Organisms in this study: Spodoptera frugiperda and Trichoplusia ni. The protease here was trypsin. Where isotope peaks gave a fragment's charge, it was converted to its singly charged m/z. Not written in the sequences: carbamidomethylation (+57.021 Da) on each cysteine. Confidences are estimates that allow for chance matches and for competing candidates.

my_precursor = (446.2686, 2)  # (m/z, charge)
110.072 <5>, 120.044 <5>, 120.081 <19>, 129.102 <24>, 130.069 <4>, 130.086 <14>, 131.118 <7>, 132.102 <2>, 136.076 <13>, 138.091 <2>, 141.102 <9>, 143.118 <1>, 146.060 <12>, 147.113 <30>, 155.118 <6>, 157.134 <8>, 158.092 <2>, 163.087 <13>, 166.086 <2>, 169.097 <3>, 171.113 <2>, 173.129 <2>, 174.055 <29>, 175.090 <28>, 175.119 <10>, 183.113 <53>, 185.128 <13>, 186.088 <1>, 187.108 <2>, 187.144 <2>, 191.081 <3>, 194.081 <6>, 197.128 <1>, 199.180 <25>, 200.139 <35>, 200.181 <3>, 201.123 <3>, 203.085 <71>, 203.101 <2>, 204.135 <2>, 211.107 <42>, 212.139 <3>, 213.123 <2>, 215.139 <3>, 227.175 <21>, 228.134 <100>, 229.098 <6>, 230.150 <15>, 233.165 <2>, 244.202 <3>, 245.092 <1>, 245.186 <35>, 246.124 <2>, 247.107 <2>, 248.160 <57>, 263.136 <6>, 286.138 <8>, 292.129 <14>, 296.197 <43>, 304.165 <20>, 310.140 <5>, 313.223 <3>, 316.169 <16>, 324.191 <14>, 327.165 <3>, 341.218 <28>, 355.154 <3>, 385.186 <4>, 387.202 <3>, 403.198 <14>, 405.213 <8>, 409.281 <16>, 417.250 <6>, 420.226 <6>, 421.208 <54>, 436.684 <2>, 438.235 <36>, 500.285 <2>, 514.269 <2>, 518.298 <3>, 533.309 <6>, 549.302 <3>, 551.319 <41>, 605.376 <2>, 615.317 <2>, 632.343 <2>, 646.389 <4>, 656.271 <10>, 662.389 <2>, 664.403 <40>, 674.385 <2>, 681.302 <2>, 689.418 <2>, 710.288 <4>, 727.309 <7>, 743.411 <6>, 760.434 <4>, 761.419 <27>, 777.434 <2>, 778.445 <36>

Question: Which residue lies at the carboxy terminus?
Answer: That is lysine (K).

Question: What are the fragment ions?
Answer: y1-18 at 129.102 | y1-17 at 130.086 | y1 at 147.113 | int(LL-28) at 199.180 | a2 at 200.139 | b2-17 at 211.107 | int(LL) at 227.175 | b2 at 228.134 | y2-18 at 230.150 | y2 at 248.160 | int(W[Trp->Kynurenin]T) at 292.129 | int(LW[Trp->Kynurenin]) at 304.165 | a3 at 313.223 | b3-17 at 324.191 | b3 at 341.218 | int(LW[Trp->Kynurenin]T-18) at 387.202 | int(LW[Trp->Kynurenin]T) at 405.213 | int(LLW[Trp->Kynurenin]) at 417.250 | y3-18 at 420.226 | y3-17 at 421.208 | y3 at 438.235 | int(LLW[Trp->Kynurenin]T) at 518.298 | y4-18 at 533.309 | y4 at 551.319 | y5-18 at 646.389 | y5 at 664.403 | y6-18 at 760.434 | y6-17 at 761.419 | y6 at 778.445

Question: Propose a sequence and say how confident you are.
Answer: LNLLW[Trp->Kynurenin]TK
Posterior probability: 90%

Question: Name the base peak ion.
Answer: That's b2 at m/z 228.134, in other words the first 2 residues (LN), charge 1+.

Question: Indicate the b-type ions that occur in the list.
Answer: b2 and b3.